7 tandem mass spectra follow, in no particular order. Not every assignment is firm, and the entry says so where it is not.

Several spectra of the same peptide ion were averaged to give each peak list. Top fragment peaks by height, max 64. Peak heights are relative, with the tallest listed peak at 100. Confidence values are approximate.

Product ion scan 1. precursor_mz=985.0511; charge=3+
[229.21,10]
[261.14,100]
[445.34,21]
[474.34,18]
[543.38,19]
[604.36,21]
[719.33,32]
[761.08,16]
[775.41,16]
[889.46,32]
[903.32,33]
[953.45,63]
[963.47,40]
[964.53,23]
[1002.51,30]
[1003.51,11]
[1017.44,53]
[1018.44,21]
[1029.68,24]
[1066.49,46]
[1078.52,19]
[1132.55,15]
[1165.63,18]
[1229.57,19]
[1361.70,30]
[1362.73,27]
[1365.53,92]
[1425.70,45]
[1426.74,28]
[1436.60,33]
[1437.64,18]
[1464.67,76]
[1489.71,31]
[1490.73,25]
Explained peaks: y6 at 903.32, y7 +N at 1017.44, y9 +VI at 1229.57, y11 +PY at 1489.71, b5 at 604.36, b6 +D at 719.33, b8 +ML at 963.47, b9 +D at 1078.52, b12 +DDG at 1365.53, b13 +V at 1464.67, b2-H2O at 261.14, a4 at 445.34, b8 isotope at 964.53, y7 isotope at 1018.44, y11 isotope at 1490.73
Leading candidate: DYGHMDMLDDDGVPYVINNC[Carbamidomethyl]M[Oxidation]C[Carbamidomethyl]M[Oxidation]R 0.90

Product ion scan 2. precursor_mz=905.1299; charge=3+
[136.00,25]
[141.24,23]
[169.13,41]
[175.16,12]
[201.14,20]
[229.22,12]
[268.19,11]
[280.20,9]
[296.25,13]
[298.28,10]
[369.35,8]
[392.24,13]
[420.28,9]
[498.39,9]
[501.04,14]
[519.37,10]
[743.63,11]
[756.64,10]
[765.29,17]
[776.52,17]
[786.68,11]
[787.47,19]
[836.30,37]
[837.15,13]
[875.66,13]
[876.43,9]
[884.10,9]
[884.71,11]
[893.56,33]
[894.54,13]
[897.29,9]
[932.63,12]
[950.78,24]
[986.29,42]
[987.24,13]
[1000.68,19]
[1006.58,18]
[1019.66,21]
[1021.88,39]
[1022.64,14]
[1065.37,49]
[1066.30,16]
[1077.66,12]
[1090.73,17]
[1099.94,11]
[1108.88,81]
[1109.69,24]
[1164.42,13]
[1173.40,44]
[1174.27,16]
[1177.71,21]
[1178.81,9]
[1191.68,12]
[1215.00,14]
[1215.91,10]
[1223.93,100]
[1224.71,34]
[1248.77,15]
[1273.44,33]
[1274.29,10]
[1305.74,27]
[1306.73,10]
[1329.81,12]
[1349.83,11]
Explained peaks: y1 +R at 175.16, y8 at 1000.68, y8++ at 501.04, y14++ at 786.68, y15++ +V at 836.30, y16++ +D at 893.56, y17++ +N at 950.78, y18++ +A at 986.29, y19++ +A at 1021.88, y20++ +S at 1065.37, y21++ +S at 1108.88, y22++ +E at 1173.40, y23++ +T at 1223.93, y24++ +V at 1273.44, b2 +AP at 169.13, b3 +V at 268.19, b4 +T at 369.35, b5 +E at 498.39, a2 at 141.24
Leading candidate: APVTESSAANDVNSALADNILETVRR 0.99

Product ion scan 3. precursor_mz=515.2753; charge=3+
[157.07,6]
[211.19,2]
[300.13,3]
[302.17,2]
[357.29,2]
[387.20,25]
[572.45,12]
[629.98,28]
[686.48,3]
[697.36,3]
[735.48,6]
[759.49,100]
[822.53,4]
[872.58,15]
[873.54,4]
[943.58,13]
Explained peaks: y6 at 759.49, y7 +L at 872.58, y8 +A at 943.58, y10++ +SL at 572.45, y11++ +D at 629.98, y12++ +L at 686.48, y1-H2O at 157.07, y7 isotope at 873.54
Leading candidate: DGLDSLALPKPDFR 0.90

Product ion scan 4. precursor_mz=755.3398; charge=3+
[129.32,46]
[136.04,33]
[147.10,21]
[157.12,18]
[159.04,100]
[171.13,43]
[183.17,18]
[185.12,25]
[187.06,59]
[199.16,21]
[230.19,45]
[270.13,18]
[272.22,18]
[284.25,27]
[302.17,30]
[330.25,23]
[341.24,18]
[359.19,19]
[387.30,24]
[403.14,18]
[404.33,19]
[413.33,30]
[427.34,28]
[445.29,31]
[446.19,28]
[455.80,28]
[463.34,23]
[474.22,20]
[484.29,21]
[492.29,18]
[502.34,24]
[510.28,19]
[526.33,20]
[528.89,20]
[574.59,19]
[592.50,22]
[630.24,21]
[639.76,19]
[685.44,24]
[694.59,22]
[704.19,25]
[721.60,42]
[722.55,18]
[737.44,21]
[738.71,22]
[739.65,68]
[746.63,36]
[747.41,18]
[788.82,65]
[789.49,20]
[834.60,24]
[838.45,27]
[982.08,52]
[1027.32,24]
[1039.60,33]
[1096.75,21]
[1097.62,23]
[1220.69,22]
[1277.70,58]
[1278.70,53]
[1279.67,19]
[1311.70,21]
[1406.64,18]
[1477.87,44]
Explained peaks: y1 +K at 147.10, y4 +STK at 463.34, y5 +E at 592.50, y6 +E at 721.60, y7 +L at 834.60, y11 at 1220.69, y12 +G at 1277.70, y12++ at 639.76, y13 +Q[Deamidated] at 1406.64, y13++ at 704.19, y14 +A at 1477.87, y14++ at 739.65, y15++ +V at 788.82, y15+++ at 526.33, y16++ +V at 838.45, y19++ +GDD at 982.08, y20++ +D at 1039.60, b2 +DA at 187.06, b3 +D at 302.17, b4 +G at 359.19, b5 +D at 474.22, b3-H2O at 284.25, b4-H2O at 341.24, a2 at 159.04, y6 isotope at 722.55, y12 isotope at 1278.70
Leading candidate: DADGDDVVAQ[Deamidated]GGEEALEESTKK 0.99

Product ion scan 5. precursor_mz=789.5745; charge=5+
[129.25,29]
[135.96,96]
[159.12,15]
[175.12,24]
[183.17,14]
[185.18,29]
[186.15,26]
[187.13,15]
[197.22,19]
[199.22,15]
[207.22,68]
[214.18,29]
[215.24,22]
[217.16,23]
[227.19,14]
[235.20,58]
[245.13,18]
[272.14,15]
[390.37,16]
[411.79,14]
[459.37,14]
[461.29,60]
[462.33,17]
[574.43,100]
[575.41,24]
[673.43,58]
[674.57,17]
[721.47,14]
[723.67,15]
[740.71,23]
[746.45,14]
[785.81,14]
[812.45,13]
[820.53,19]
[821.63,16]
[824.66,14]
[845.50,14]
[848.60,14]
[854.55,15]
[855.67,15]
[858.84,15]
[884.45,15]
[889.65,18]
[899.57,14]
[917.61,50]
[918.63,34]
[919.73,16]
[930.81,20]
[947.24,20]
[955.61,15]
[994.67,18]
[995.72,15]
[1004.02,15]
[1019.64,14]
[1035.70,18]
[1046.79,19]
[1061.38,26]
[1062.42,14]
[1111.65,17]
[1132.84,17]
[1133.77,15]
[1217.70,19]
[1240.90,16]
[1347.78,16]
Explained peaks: y1 +R at 175.12, y3 +TN at 390.37, y4 +A at 461.29, y5 +I at 574.43, y6 +V at 673.43, y7 +F at 820.53, y8 +P at 917.61, y8++ at 459.37, y12 at 1347.78, b2 +AY at 235.20, y8-H2O at 899.57, b2-H2O at 217.16, a2 at 207.22, imm Y at 135.96, imm W at 159.12, y4 isotope at 462.33, y5 isotope at 575.41, y6 isotope at 674.57, y8 isotope at 918.63
Leading candidate: AYVN[Deamidated]VNDYC[Carbamidomethyl]WHQGISHWLNTHAVMEPFVIATNR 0.30 or AYVNVN[Deamidated]DYC[Carbamidomethyl]WHQGISHWLNTHAVMEPFVIATNR 0.25 or AYVNVNDYC[Carbamidomethyl]WHQGISHWLN[Deamidated]THAVMEPFVIATNR 0.20 or AYVNVNDYC[Carbamidomethyl]WHQ[Deamidated]GISHWLNTHAVMEPFVIATNR 0.15
The site of the modification is ambiguous.

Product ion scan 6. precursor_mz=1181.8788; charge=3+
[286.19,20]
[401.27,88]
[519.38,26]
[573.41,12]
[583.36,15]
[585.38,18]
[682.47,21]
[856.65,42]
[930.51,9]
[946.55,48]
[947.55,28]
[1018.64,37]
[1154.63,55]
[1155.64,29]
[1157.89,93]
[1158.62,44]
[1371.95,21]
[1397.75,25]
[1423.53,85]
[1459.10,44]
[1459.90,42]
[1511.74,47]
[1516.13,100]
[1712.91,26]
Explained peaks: y5 at 519.38, y9 at 946.55, y11 +HA at 1154.63, y13 +NE at 1397.75, y14 +N at 1511.74, y16++ +SI at 856.65, y21++ at 1157.89, y26++ at 1423.53, y27++ +A at 1459.10, y28++ +N at 1516.13, b4 at 401.27, y6-NH3 at 573.41, b7-NH3 at 682.47, y9 isotope at 947.55, y11 isotope at 1155.64
Leading candidate: DLTAINASSEEVSSWIESINNEHAQNNASGEAR 0.90

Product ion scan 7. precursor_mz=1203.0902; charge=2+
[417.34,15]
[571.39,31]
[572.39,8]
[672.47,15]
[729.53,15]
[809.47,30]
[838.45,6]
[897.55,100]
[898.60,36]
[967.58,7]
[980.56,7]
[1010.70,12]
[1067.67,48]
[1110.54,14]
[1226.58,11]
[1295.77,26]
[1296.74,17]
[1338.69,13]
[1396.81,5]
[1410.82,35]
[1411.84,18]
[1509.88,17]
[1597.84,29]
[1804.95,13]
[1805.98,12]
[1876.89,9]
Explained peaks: y5 at 571.39, y7 +GT at 729.53, y9 +PA at 897.55, y10 +L at 1010.70, y11 +G at 1067.67, y13 +DI at 1295.77, y14 +D at 1410.82, y17 +AHW at 1804.95, b4 at 417.34, b8 at 809.47, b10 +WD at 1110.54, b12 +DI at 1338.69, a9 at 967.58, y6 or b7 at 672.47, y5 isotope at 572.39, y9 isotope at 898.60, y13 isotope at 1296.74, y14 isotope at 1411.84, y17 isotope at 1805.98
Leading candidate: DEATIAAHWDDIGLPAGTPVEAR 0.99

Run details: The sample derives from Zea mays. Ion dissociation was performed by HCD. Fragment masses are of low resolution, good to about 0.5 m/z.